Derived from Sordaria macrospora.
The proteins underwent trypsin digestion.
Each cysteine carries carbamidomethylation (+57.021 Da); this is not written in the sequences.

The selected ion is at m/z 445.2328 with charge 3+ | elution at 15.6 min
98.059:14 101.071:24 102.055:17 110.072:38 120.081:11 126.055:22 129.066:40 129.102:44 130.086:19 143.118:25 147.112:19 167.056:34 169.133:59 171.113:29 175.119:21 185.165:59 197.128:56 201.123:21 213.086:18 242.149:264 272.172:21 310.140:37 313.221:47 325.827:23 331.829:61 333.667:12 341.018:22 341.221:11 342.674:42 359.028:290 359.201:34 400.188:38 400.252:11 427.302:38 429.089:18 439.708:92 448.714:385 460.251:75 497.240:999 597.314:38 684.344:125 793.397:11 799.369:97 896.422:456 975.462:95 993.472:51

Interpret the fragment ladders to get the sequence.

Precursor at m/z 445.2328 and 3+, hence neutral mass 1332.677 Da.

Here is the y series, read from the C-terminus and starting from water plus a proton (19.018):
y1 175.119: +156.101 = R
y2 272.172: +97.053 = P
y3 359.201: +87.029 = S
y4 460.251: +101.050 = T
y5 597.314: +137.063 = H
y6 684.344: +87.030 = S
y7 799.369: +115.025 = D
y8 896.422: +97.053 = P
y9 993.472: +97.050 = P
Intact peptide (MH+) less the final y ion: 340.21 = an unresolved gap

b ladder (N-terminus first), start = proton (1.007):
b? 129.066: +128.059 = a gap consistent with Q, or A + G
b? 242.149: +113.083 = L/I
b? 341.221: +99.072 = V

So far the sequence reads (128.059 Da)LVPPDSHTSPR, with masses in place of the unread parts. Each L may be isoleucine.

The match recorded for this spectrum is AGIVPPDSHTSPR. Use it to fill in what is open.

128.059 = AG (calculated 128.059)
Whole peptide: calculated 1332.679 Da, measured 1332.677.

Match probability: 99%
Assigned peaks: y1 at 175.12, y2 at 272.17, y3 at 359.20, y4 at 460.25, y5 at 597.31, y6 at 684.34, y6^2+ at 342.67, y7 at 799.37, y7^2+ at 400.19, y8 at 896.42, y8^2+ at 448.71, y9 at 993.47, y9^2+ at 497.24, b2 at 129.07, b3 at 242.15, b4 at 341.22, y6-H2O^2+ at 333.67, y8-H2O^2+ at 439.71, y9-H2O at 975.46, a2 at 101.07, a4 at 313.22, int GI-CO at 143.12, int VP-CO at 169.13, int GI at 171.11, int VP at 197.13, int PD at 213.09, int PPD at 310.14, imm. H at 110.07